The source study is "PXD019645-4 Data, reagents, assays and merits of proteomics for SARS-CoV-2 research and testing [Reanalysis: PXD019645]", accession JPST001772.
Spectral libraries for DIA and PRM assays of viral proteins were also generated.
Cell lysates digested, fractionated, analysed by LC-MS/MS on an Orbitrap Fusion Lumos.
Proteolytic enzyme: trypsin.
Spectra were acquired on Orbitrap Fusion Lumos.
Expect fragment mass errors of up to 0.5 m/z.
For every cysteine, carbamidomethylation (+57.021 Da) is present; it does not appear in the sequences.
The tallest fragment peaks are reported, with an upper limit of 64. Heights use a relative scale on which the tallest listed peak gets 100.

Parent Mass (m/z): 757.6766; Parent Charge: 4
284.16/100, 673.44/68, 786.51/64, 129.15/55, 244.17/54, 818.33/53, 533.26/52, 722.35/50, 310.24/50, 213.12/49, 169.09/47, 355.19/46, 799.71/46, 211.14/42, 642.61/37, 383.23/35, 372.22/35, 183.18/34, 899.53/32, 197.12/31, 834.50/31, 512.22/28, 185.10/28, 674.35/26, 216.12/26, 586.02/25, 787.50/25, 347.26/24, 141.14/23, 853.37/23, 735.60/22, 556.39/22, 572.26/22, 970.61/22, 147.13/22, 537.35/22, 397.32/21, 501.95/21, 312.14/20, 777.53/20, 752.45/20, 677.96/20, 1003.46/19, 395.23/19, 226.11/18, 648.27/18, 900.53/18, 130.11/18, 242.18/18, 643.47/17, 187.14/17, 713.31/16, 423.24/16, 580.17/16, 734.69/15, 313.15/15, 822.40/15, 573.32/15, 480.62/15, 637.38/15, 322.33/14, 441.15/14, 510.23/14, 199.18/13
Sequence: LPVISQNIHAPIANESASSQALITSIKPK (0.99)
PTMs: none; Monoisotopic mass: 3026.6764 Da; Mass error: +0.3 ppm; Matched intensity: 44%; Cleavages seen: 19 of 28; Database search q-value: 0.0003; Neutral mass: 3026.677 Da
Fragment ions:
ion	m/z
y_1-H2O	129.15
y_1	147.13
a_2	183.18
b_2	211.14
y_2-H2O	226.11
y_2	244.17
b_3	310.24
y_3	372.22
b_4	423.24
b_9 2+	501.95
b_5	510.23
b_10 2+	537.35
y_5	572.26
b_11 2+	586.02
b_12 2+	642.61
y_6	673.44
y_6 iso1	674.35
b_13 2+	677.96
b_7	752.45
y_7	786.51
y_7 iso1	787.50
b_15 2+	799.71
y_8	899.53
y_8 iso1	900.53
y_9	970.61